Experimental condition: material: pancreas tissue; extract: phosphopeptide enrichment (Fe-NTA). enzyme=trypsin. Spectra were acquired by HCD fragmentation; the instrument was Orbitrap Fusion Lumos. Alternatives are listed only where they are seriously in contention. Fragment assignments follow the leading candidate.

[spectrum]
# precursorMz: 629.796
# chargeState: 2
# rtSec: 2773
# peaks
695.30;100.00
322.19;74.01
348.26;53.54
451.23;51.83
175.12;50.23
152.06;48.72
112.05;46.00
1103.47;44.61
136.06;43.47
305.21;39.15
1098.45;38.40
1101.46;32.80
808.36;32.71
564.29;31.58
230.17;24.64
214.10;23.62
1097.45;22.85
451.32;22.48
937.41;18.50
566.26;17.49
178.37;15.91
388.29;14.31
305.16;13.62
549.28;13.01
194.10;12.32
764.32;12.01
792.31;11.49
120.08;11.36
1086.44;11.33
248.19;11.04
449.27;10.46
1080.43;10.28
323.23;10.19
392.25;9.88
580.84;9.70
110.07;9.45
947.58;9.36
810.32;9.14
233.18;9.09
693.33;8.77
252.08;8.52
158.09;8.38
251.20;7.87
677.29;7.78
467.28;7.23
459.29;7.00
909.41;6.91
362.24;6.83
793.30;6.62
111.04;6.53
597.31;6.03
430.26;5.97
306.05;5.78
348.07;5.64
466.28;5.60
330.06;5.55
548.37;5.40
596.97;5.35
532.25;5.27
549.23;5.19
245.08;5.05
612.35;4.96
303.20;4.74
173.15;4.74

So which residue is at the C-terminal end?
Residue: arginine (R).

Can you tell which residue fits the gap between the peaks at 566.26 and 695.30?
The distance between the peaks is 129.04, which fits the residue mass of glutamate (E), 129.04.

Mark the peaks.
| m/z | ion |
|---|---|
| 695.30 | y5 |
| 322.19 | y2 |
| 451.23 | y3 |
| 175.12 | y1 |
| 305.21 | whole tag |
| 808.36 | b5 |
| 564.29 | b3 |
| 937.41 | b6 |
| 566.26 | y4 |
| 305.16 | y2-NH3 |
| 792.31 | y6-H2O |
| 120.08 | F immonium |
| 449.27 | b2 |
| 392.25 | b1 |
| 810.32 | y6 |
| 693.33 | b4 |
| 158.09 | y1-NH3 |
| 677.29 | y5-H2O |
| 909.41 | a6 |
| 793.30 | y6-NH3 |
| 549.23 | y4-NH3 |
| 245.08 | internal-N[+0.9840]E |

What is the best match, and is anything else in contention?
[+304.2071]-SGN[+0.9840]EDEFR, probability 99%

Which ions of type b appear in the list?
b1, b2, b3, b4, b5 and b6.

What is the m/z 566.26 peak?
m/z: 566.26 | Ion: y4 | Description: the last 4 residues (DEFR), charge 1+

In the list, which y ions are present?
y1, y2, y3, y4, y5 and y6.